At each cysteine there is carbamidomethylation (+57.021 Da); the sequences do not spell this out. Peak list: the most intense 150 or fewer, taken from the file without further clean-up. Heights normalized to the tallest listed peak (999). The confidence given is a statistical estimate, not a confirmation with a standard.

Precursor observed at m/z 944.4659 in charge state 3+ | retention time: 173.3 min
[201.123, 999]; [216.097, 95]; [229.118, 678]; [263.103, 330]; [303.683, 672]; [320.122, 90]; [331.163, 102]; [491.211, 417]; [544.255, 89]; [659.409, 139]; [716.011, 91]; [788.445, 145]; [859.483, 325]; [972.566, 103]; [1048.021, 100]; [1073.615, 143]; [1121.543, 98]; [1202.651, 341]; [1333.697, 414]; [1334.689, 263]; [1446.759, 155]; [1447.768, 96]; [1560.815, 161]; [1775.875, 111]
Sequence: DLFDVFDGFSQNLMETLAEAEALKK
Match probability: 0.99
Alternative assignments: nothing close
Modifications: none
Molecular formula: C127H195N29O42S
Precursor error: +0.8 ppm
Bonds covered: 14 of 24
Neutral mass: 2830.376 Da
Order not shown by the fragments: D1-L2, F3-D4, D7-F9, S10-Q11, A20-K25
Identified fragments:
mz,ion
201.123,a_2
216.097,int(SQ)
229.118,b_2
263.103,int(FD)
320.122,int(FDG)
491.211,b_4
659.409,y_6
788.445,y_7
859.483,y_8
972.566,y_9
1048.021,y_19++
1073.615,y_10
1121.543,y_20++
1202.651,y_11
1333.697,y_12
1334.689,y_12 isotope
1446.759,y_13
1447.768,y_13 isotope
1560.815,y_14
1775.875,y_16

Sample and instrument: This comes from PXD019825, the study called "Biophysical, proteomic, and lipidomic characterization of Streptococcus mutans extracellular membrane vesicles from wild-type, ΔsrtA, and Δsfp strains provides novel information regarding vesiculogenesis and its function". Source organism: Streptococcus mutans serotype C. The sample: material: cytoplasmic membrane; medium: Terleckyj defined medium; genotype: wild type. Cleaved with trypsin. MS used: Q Exactive HF.